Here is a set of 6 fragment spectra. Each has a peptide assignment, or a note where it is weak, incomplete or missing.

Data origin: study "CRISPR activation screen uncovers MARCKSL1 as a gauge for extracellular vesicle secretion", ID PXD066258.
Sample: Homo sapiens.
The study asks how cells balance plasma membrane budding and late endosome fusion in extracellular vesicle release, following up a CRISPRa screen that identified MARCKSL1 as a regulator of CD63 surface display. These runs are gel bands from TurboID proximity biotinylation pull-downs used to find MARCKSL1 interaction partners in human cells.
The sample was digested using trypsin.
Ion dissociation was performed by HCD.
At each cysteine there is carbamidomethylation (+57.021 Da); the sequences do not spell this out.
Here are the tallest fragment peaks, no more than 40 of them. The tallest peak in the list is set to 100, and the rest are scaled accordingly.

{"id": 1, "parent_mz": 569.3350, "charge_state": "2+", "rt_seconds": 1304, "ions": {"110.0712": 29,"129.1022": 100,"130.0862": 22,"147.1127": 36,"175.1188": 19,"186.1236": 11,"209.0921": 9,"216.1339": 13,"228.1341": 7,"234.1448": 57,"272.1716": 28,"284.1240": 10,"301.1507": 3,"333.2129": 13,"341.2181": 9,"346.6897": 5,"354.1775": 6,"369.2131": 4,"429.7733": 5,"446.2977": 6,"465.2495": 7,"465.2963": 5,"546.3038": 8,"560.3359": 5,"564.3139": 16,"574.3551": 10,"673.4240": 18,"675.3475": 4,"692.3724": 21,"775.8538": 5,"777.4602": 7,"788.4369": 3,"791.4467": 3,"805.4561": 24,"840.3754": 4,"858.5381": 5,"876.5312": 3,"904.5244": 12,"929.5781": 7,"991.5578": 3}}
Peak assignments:
m/z 147.1127: y1 +K
m/z 234.1448: y2 +S
m/z 333.2129: y3 +V
m/z 446.2977: y4 +I
m/z 574.3551: y5 +Q
m/z 673.4240: y6 +V
m/z 858.5381: y8 +GK
m/z 429.7733: y8++
m/z 929.5781: y9 +A
m/z 465.2963: y9++
m/z 209.0921: b2 +[-17.0265]-QP
m/z 465.2495: b5 +AGK
m/z 564.3139: b6 +V
m/z 692.3724: b7 +Q
m/z 346.6897: b7++
m/z 805.4561: b8 +I
m/z 904.5244: b9 +V
m/z 991.5578: b10 +S
m/z 129.1022: y1-H2O
m/z 130.0862: y1-NH3
m/z 216.1339: y2-H2O
m/z 546.3038: b6-H2O
m/z 675.3475: b7-NH3
m/z 788.4369: b8-NH3
m/z 777.4602: a8
m/z 876.5312: a9
m/z 186.1236: internal-GK
m/z 228.1341: internal-VQ
m/z 341.2181: internal-VQI
ID: [-17.0265]-QPAGKVQIVSK (prob. 99%)
Theoretical neutral mass: 1136.6554 Da | Error: +0.1 ppm | Organism: Homo sapiens | Observed mass: 1136.655 Da

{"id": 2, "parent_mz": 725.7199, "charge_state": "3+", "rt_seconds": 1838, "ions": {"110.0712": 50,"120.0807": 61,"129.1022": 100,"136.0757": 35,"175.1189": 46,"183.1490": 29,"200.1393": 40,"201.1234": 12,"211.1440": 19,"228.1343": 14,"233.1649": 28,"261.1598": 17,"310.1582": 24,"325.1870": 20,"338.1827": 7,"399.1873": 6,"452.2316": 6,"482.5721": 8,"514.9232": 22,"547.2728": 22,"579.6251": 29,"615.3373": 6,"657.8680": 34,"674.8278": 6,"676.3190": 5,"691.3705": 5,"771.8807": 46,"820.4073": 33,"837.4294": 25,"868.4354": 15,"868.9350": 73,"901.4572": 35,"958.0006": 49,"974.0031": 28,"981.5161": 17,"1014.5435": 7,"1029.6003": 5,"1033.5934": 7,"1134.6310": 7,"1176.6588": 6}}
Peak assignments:
m/z 175.1189: y1 +R
m/z 615.3373: y9++
m/z 837.4294: y13++
m/z 901.4572: y14++ +Q
m/z 958.0006: y15++ +L
m/z 1014.5435: y16++ +L
m/z 261.1598: b2 +FL
m/z 233.1649: a2
m/z 110.0712: H immonium
m/z 120.0807: F immonium
ID: FLLQDTVELREHHWVPR (prob. 90%)
Theoretical neutral mass: 2174.1385 Da | Error: -0.3 ppm | Organism: Homo sapiens | Observed mass: 2174.138 Da

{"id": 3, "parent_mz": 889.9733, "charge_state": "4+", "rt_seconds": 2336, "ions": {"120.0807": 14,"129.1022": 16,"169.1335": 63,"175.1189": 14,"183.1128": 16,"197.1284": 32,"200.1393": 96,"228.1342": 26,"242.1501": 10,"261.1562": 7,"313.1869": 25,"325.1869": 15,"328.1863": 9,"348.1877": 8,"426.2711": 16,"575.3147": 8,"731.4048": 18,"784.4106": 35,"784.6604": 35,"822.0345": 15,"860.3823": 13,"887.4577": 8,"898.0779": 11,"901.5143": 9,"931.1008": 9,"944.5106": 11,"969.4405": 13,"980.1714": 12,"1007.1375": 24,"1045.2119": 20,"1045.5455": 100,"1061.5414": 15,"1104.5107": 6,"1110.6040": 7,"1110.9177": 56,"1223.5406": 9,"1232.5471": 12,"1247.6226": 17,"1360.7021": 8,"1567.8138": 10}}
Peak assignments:
m/z 261.1562: y3 +GGK
m/z 348.1877: y4 +S
m/z 575.3147: y6 +NL
m/z 731.4048: y8 +GV
m/z 901.5143: y10 +AV
m/z 1061.5414: y11 +C
m/z 1247.6226: y12 +W
m/z 1360.7021: y13 +L
m/z 1045.2119: y28+++
m/z 228.1342: b2 +NL
m/z 325.1869: b3 +P
m/z 129.1022: y1-H2O
m/z 200.1393: a2
ID: NLPVPVYLRPLDEKDTSMKLWCAVGVNLSGGK (prob. 90%)
Theoretical neutral mass: 3555.8582 Da | Error: +1.7 ppm | Organism: Homo sapiens | Observed mass: 3555.864 Da

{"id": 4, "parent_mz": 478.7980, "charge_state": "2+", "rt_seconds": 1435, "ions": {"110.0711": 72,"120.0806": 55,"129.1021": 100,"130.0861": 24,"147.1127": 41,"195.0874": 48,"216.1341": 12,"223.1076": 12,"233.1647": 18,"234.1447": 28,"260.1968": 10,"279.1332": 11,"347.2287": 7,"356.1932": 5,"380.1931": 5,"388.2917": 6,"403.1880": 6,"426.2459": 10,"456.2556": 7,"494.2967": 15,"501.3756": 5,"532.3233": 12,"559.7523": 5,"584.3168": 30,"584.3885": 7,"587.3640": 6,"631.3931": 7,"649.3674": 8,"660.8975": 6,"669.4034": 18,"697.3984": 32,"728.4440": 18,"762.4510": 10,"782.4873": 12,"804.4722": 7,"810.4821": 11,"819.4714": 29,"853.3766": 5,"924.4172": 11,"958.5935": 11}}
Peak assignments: no ion series assigned
ID: unassigned
Observed mass: 955.581 Da

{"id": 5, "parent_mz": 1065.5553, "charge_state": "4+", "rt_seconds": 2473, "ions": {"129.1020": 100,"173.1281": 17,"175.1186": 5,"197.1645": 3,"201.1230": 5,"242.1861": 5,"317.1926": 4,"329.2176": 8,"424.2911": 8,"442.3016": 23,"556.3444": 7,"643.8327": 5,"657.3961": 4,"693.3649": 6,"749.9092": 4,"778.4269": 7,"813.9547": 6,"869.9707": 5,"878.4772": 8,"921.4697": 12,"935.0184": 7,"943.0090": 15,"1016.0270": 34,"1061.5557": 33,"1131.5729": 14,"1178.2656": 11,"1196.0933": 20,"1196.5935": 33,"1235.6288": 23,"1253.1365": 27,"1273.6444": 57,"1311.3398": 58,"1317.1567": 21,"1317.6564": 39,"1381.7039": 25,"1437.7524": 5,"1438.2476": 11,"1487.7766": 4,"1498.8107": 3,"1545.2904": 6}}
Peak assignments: no ion series assigned
ID: no confident match
Observed mass: 4258.192 Da

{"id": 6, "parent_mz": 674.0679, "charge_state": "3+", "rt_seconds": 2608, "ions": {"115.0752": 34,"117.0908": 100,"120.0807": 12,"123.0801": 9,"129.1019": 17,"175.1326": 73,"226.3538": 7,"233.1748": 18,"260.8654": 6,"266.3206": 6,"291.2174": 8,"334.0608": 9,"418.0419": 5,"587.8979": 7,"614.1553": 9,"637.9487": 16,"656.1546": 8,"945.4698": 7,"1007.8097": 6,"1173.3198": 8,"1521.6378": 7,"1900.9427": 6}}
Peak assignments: no ion series assigned
ID: not identified
Observed mass: 2019.182 Da